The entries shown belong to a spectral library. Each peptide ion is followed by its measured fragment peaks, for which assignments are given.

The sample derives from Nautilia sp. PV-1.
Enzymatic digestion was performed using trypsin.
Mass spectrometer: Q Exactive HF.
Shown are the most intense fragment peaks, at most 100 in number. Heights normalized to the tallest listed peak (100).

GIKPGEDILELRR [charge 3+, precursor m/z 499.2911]
120.081 5
129.102 61
130.087 1
136.076 3
143.118 13 a2
147.113 3
155.081 2 internal PG
171.113 1 b2
173.128 1
175.119 12 y1
191.118 1
199.144 1
222.656 3 y3++
284.123 1 internal PGE
341.218 5
389.744 3
399.150 6 internal PGED
399.891 2 y10+++
400.231 1
400.261 15 y6++
436.914 1
442.589 5 y11+++
444.304 3 y3
457.774 3 y7++
533.327 2
550.806 6 y9++
556.320 3 y4-NH3
582.746 3
590.328 3 y10-H2O++
590.821 5 y10-NH3++
599.332 100 y10++
610.393 1
646.364 1
647.368 1
649.374 1
663.379 9 y11++
669.404 2 y5-NH3
681.429 2
686.430 1 y5
734.399 3
754.360 1
782.486 1 y6-NH3
799.514 1 y6
1023.546 3
1026.549 1 y8-NH3
1041.553 1
1083.579 3 y9-NH3
Probability correct: 99%

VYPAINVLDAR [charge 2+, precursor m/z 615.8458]
120.081 4
129.102 5
136.076 61 immonium Y
141.102 29 internal PA-CO
157.133 1
158.092 1 y1-NH3
169.097 58 internal PA
175.119 8 y1
186.123 2 internal NV-CO
214.045 7
214.058 8
214.118 1 internal NV
215.139 1
228.134 4 internal IN
229.130 2 y2-NH3
235.144 55 a2
246.156 79 y2
254.186 2
263.139 14 b2
282.181 13 internal PAI
327.203 2 internal INV
332.160 1 internal YPA
351.203 2
360.192 2 b3
361.182 10 y3
379.197 3
382.208 1
389.213 1
396.223 12 internal PAIN
467.297 3
474.266 18 y4
476.265 2 y9-NH3++
478.267 2
484.779 39 y9++
495.291 10 internal PAINV
555.309 1
573.334 18 y5
608.374 1 internal PAINVL
649.329 1
670.349 6 y6-NH3
687.377 55 y6
698.345 4
706.378 1
723.402 9
783.434 1 y7-NH3
800.461 54 y7
811.426 2
871.497 42 y8
874.154 1
951.526 2 y9-NH3
968.551 100 y9
Probability correct: 99%

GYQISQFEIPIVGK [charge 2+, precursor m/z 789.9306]
101.071 28 immonium Q
120.081 14 immonium F
129.102 21 y1-H2O
130.086 8 y1-NH3
136.076 37 immonium Y
143.117 5
147.113 15 y1
183.149 7 internal IP-CO
185.129 4
193.097 44 a2
197.128 6
204.134 38 y2
211.144 8 internal IP
214.155 15 internal QI-CO
216.097 6 internal SQ
221.092 26 b2
242.150 20 internal QI
303.203 35 y3
310.212 17 internal PIV
311.170 4 internal QIS-H2O
313.186 4
329.180 5 internal QIS
349.150 63 b3
367.232 5 internal PIVG
405.176 6 internal QFE
492.206 7 internal SQFE
513.338 100 y5
587.280 5
605.290 14
626.421 13 y6
706.334 7
874.154 5
902.526 6 y8
903.535 7 y8 isotope
1117.622 22 y10
1280.615 19
Probability correct: 99%